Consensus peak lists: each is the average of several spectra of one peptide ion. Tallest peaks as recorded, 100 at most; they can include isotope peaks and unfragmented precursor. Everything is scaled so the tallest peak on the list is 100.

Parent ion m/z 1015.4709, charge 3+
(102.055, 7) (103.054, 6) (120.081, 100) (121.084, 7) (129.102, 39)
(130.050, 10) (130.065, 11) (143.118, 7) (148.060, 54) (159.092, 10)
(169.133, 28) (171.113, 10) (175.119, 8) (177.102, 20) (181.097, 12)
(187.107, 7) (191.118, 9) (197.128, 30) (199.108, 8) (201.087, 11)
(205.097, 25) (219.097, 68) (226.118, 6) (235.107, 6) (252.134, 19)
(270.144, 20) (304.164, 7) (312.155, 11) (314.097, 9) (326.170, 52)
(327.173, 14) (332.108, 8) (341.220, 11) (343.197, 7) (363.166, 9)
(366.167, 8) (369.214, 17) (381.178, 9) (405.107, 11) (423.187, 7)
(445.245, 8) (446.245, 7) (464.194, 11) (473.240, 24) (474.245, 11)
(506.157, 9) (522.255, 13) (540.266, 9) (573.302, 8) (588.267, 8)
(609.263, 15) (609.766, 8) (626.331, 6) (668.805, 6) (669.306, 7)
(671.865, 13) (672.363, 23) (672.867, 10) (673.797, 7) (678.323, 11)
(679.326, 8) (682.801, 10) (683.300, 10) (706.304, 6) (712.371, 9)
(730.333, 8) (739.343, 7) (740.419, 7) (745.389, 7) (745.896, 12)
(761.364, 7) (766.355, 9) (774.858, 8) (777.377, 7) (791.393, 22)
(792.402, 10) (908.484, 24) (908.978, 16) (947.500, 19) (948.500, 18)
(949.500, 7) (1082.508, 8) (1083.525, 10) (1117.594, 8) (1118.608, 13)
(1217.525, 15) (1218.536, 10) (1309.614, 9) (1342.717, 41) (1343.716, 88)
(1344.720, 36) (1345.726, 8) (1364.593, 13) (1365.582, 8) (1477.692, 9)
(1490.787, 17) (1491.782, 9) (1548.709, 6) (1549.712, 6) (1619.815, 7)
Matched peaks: 148.060 y1 +E, 219.097 y2 +A, 366.167 y3 +F, 423.187 y4 +G, 522.255 y5 +V, 791.393 y8 +PTA, 712.371 b6, 1217.525 b10, 609.263 b10(2+), 1364.593 b11 +F, 682.801 b11(2+), 1477.692 b12 +L, 739.343 b12(2+), 1548.709 b13 +A, 774.858 b13(2+), 130.050 y1-H2O, 201.087 y2-H2O, 673.797 b11-H2O(2+), 730.333 b12-H2O(2+), 766.355 b13-NH3(2+), 252.134 PTA-H2O internal, 270.144 PTA internal, 304.164 VGF internal, 314.097 DES-H2O internal, 332.108 DES internal, 363.166 SFQ internal, 369.214 PTAV internal, 405.107 C[+57.0215]ED internal, 506.157 TC[+57.0215]ED internal, 573.302 PTAVGF internal, 102.055 Imm-E, 120.081 Imm-F, 159.092 Imm-W, 121.084 Imm-F M+1, 609.766 b10(2+) M+1, 683.300 b11(2+) M+1, 792.402 y8 M+1, 1218.536 b10 M+1, 1365.582 b11 M+1, 1549.712 b13 M+1
Ranked matches:
1) KPVNSWTC[+57.0215]EDFLAVDESFQPTAVGFAE, 90%
Modifications: carbamidomethylation on C8
Elemental formula: C137H198N32O45S
Bonds covered: 11 of 26
Protein's organism: Escherichia coli
Order not shown by the fragments: K1-W6, T7-D10, V14-Q19, P20-A22

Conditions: Material from Escherichia coli was analysed. Fragmentation = HCD.